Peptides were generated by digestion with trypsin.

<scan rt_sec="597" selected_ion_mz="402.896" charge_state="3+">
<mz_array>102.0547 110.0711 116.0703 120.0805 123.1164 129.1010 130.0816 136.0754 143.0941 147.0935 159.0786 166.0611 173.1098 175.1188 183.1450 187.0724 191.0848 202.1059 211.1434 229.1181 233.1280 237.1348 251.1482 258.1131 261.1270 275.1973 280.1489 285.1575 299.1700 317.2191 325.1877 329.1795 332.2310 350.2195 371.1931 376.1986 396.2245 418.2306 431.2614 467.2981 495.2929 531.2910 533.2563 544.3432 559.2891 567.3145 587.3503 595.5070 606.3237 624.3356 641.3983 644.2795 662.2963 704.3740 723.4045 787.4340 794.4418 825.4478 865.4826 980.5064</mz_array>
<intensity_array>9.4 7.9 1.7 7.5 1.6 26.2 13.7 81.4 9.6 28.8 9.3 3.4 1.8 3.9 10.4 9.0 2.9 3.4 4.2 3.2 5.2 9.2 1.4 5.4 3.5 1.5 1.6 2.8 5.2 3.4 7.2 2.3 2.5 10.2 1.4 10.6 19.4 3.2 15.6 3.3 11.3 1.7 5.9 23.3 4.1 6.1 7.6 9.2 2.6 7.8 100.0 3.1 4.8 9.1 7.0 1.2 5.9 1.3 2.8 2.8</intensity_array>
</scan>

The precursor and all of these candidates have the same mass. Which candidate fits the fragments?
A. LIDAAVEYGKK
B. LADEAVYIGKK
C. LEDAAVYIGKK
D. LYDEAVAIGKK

A. Count the b and y ions that match: 7 for A, 1 for B, 1 for C and 1 for D.

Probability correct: 0.99
Peak labels:
- 332.2310: y3+
- 495.2929: y4+
- 624.3356: y5+
- 723.4045: y6+
- 794.4418: y7+
- 865.4826: y8+
- 980.5064: y9+
- 129.1010: y1-H2O+
- 606.3237: y5-H2O+
- 371.1931: internal IDAA
- 102.0547: imm(E)
- 136.0754: imm(Y)